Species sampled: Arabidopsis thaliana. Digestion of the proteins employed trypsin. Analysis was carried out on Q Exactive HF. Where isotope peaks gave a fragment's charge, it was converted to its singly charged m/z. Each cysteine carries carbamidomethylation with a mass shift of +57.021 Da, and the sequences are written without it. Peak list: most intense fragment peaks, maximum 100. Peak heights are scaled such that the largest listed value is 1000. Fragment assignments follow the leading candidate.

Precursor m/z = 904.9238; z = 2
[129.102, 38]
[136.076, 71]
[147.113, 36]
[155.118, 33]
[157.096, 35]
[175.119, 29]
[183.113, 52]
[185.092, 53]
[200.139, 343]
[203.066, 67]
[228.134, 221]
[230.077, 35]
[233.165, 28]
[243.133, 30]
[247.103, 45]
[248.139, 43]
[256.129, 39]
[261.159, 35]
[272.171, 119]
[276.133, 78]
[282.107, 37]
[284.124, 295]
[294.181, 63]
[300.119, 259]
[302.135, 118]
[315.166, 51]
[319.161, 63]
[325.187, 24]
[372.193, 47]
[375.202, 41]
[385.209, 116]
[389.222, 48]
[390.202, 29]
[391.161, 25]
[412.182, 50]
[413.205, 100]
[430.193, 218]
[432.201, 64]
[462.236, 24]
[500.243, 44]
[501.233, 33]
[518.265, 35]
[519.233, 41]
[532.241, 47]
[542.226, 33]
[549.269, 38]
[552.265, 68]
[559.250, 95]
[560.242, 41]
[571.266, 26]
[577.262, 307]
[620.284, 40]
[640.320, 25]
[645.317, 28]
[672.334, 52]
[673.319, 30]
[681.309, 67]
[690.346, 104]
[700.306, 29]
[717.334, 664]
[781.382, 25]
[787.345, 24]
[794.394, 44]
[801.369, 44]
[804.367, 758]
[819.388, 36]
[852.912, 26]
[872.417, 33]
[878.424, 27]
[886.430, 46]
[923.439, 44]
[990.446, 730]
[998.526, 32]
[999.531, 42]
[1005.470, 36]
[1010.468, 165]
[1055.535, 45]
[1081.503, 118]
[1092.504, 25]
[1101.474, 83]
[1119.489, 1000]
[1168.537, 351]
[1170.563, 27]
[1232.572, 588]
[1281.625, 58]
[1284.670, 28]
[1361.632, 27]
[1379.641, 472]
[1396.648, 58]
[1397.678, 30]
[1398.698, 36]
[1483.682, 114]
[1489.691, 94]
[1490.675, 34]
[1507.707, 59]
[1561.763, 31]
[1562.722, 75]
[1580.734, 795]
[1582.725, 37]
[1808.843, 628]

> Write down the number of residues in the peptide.
Residues: 15.

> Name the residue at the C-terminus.
Arginine [R].

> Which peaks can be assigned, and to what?
y1 175.119
y2 272.171
y3 432.201
y4 519.233
y5 620.284
y6 717.334
y7 804.367
y8 990.446
y9 1119.489
y9²⁺ 560.242
y10 1232.572
y11 1379.641
y12 1507.707
b2 203.066
b3 302.135
b4 430.193
b5 577.262
b6 690.346
b7 819.388
b8 1005.470
b9 1092.504
y6-NH3 700.306
y7-NH3 787.345
y9-H2O 1101.474
y11-H2O 1361.632
y12-H2O 1489.691
y12-NH3 1490.675
b3-H2O 284.124
b4-H2O 412.182
b5-H2O 559.250
b6-H2O 672.334
b6-NH3 673.319
a5 549.269
internal-SP-CO 157.096
internal-SP 185.092
internal-VQ-CO 200.139
internal-VQ 228.134
internal-FI-CO 233.165
internal-IE 243.133
internal-QF-CO 248.139
internal-FI 261.159
internal-QF 276.133
internal-SVQ 315.166
internal-FIE-H2O 372.193
internal-VQF 375.202
internal-FIE 390.202
internal-SVQF 462.236

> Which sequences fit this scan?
{"DSVQFIEWSPTSCPR": 0.99}

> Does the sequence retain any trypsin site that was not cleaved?
None were missed.

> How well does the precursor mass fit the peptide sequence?
Compared with the calculated m/z (904.9172), the error amounts to +7.2 ppm.

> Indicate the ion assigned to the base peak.
At m/z 1119.489 the ion is y9, which denotes the last 9 residues (EWSPTSCPR), charge 1+.